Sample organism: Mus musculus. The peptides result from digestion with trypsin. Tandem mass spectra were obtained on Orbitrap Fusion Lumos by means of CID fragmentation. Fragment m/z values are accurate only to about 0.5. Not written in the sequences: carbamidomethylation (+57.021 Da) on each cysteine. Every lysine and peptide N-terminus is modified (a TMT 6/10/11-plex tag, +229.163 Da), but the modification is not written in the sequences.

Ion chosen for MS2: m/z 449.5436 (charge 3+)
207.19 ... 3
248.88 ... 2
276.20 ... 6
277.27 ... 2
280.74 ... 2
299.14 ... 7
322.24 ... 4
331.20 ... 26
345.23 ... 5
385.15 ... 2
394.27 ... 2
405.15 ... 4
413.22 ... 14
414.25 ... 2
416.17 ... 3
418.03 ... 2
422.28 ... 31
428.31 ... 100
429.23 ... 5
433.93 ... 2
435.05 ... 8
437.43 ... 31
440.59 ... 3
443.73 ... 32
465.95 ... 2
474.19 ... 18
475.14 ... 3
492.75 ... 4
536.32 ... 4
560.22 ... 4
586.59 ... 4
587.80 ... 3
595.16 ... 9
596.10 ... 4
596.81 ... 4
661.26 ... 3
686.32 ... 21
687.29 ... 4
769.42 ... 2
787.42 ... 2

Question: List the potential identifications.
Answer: DEPDTM(+15.99)HTR (confident)

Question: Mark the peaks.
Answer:
428.31 → y7-H2O^2
443.73 → precursor-H2O^3
437.43 → y7^2
331.20 → y5^2
686.32 → b4
474.19 → b2
413.22 → y3
276.20 → y2
345.23 → b1
560.22 → y4
536.32 → b7^2
687.29 → b4 M+1
475.14 → b2 M+1
661.26 → y5
207.19 → y3^2
414.25 → y3 M+1
787.42 → b5
280.74 → y4^2

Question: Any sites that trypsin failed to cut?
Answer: None present.

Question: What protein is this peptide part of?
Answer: Desmocollin-2 (Dsc2, P55292), residues 271 to 279 (not unique: other genes encoding it, 1).

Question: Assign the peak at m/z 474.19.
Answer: The ion b2 accounts for m/z 474.19: the first 2 residues (DE), charge 1+.

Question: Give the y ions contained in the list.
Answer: y2, y3, y4, y5 and y7.